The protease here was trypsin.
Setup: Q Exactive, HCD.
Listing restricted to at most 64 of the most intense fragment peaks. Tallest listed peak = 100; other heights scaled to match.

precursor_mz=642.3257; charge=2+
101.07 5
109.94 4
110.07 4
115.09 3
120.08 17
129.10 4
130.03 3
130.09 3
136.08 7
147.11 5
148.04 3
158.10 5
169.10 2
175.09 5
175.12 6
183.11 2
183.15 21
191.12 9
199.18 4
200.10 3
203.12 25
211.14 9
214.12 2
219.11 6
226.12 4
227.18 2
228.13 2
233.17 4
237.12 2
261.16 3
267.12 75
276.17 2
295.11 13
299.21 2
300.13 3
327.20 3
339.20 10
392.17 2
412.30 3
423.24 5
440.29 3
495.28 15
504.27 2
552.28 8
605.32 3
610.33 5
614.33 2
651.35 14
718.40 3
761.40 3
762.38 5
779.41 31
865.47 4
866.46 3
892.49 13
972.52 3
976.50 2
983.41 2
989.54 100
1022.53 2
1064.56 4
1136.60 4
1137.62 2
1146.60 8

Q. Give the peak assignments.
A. 175.12: y1 +R; 276.17: y2 +T; 423.24: y3 +F; 552.28: y4 +E; 651.35: y5 +V; 779.41: y6 +Q; 892.49: y7 +I; 989.54: y8 +P; 495.28: y8 2+; 295.11: b2 +M(ox)F; 392.17: b3 +P; 761.40: y6-H2O; 762.38: y6-NH3; 972.52: y8-NH3; 267.12: a2; 610.33: p-CH4SO 2+; 183.15: int PI-CO; 211.14: int PI; 228.13: int QV; 339.20: int PIQ; 101.07: Q immonium; 120.08: F immonium

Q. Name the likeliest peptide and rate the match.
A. M(ox)FPIQVEFTR (confidence 0.99)

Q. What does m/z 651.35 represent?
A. That's y5 at m/z 651.35, in other words the last 5 residues (VEFTR), charge 1+.

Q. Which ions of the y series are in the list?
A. y1, y2, y3, y4, y5, y6, y7 and y8.